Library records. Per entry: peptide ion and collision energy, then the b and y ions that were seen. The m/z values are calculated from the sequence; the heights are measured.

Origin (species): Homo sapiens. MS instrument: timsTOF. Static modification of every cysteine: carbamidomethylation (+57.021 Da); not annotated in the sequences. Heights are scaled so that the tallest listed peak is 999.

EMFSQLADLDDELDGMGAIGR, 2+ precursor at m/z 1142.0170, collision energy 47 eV
[232.140, 374] "y2"
[261.090, 252] "b2"
[345.224, 560] "y3"
[416.262, 143] "y4"
[473.283, 382] "y5"
[495.191, 252] "b4"
[604.324, 517] "y6"
[623.249, 313] "b5"
[661.345, 999] "y7"
[736.333, 321] "b6"
[776.372, 530] "y8"
[807.371, 404] "b7"
[889.456, 221] "y9"
[922.398, 300] "b8"
[1018.499, 274] "y10"
[1035.482, 830] "b9"
[1133.526, 209] "y11"
[1150.509, 256] "b10"
[1248.552, 226] "y12"
[1361.637, 235] "y13"
[1476.663, 109] "y14"
[1507.662, 248] "b13"
[1622.689, 274] "b14"
[1660.785, 269] "y16"

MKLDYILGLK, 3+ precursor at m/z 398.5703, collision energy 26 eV
[317.218, 761] "y3"
[430.302, 891] "y4"
[488.254, 799] "b4"
[531.832, 999] "y9++"
[543.386, 538] "y5"
[651.317, 692] "b5"
[821.477, 300] "y7"

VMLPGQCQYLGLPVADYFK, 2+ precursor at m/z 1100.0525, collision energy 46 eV
[294.181, 999] "y2"
[344.200, 944] "b3"
[457.245, 645] "y3"
[498.274, 418] "b5"
[572.271, 345] "y4"
[626.333, 781] "b6"
[643.309, 554] "y5"
[786.364, 681] "b7"
[839.430, 990] "y7"
[914.422, 527] "b8"
[952.514, 563] "y8"
[1009.535, 481] "y9"
[1077.486, 409] "b9"
[1122.619, 527] "y10"
[1190.570, 681] "b10"
[1247.591, 481] "b11"
[1285.683, 300] "y11"
[1360.675, 336] "b12"
[1413.741, 318] "y12"
[1573.772, 490] "y13"

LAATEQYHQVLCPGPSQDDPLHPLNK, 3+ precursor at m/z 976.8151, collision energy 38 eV
[471.293, 439] "y4"
[757.884, 741] "y14++"
[818.488, 795] "y7"
[933.515, 371] "y8"
[1048.542, 999] "y9"
[1229.576, 643] "b22++"

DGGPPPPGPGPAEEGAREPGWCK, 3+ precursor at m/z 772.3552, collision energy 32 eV
[230.077, 198] "b3"
[595.275, 201] "y10++"
[695.314, 493] "y12++"
[772.352, 999] "y14++"
[772.362, 513] "b9"
[883.411, 587] "b19++"
[1043.494, 365] "y20++"
[1084.976, 640] "b22++"

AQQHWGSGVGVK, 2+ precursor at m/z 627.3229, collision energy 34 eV
[303.203, 960] "y3"
[328.162, 428] "b3"
[402.271, 460] "y4"
[465.220, 578] "b4"
[546.325, 610] "y6"
[603.346, 402] "y7"
[651.300, 460] "b5"
[708.321, 246] "b6"
[789.425, 999] "y8"
[795.353, 487] "b7"
[852.375, 960] "b8"
[926.484, 422] "y9"
[951.443, 415] "b9"
[1008.465, 266] "b10"
[1054.543, 350] "y10"
[1107.533, 311] "b11"

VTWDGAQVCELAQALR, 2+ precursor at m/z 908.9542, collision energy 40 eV
[288.203, 482] "y2"
[359.240, 999] "y3"
[487.299, 417] "y4"
[502.230, 536] "b4"
[558.336, 995] "y5"
[559.251, 166] "b5"
[630.288, 648] "b6"
[671.420, 208] "y6"
[758.347, 170] "b7"
[800.462, 212] "y7"
[857.415, 663] "b8"
[960.493, 316] "y8"
[1017.446, 150] "b9"
[1059.562, 505] "y9"
[1187.620, 231] "y10"
[1258.657, 201] "y11"
[1259.573, 189] "b11"
[1315.679, 281] "y12"
[1330.610, 143] "b12"
[1430.706, 262] "y13"
[1458.668, 201] "b13"
[1642.789, 139] "b15"

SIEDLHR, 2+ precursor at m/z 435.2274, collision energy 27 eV
[312.178, 123] "y2"
[330.166, 59] "b3"
[425.262, 137] "y3"
[445.193, 89] "b4"
[558.277, 36] "b5"
[669.331, 999] "y5"
[695.336, 72] "b6"
[782.416, 54] "y6"

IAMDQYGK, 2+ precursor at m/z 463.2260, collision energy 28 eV
[367.198, 451] "y3"
[495.256, 143] "y4"
[610.283, 524] "y5"
[741.324, 726] "y6"
[812.361, 999] "y7"